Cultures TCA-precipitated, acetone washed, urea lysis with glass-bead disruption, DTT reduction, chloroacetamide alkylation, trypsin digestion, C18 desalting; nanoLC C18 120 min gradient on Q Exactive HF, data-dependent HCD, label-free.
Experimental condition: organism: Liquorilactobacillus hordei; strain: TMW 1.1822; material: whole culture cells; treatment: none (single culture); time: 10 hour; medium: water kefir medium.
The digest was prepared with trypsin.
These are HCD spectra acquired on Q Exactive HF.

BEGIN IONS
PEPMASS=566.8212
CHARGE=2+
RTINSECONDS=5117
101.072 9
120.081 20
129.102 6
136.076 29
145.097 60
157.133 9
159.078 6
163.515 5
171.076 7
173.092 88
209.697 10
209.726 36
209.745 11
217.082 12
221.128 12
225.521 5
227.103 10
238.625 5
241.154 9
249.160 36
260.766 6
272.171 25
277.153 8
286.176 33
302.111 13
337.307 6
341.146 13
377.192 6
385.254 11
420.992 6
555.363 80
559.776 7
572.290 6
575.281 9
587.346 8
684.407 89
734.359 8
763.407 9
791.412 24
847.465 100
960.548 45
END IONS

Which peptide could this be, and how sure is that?
TALYEGLLPR (confidence 0.99)

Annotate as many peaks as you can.
847.465 [y7+], 684.407 [y6+], 173.092 [b2+], 555.363 [y5+], 145.097 [a2+], 960.548 [y8+], 249.160 [int LY-CO], 286.176 [b3+], 136.076 [Imm-Y], 272.171 [y2+], 385.254 [y3+], 277.153 [int LY]

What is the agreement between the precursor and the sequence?
The theoretical m/z is 566.8217, which gives an error of -0.8 ppm.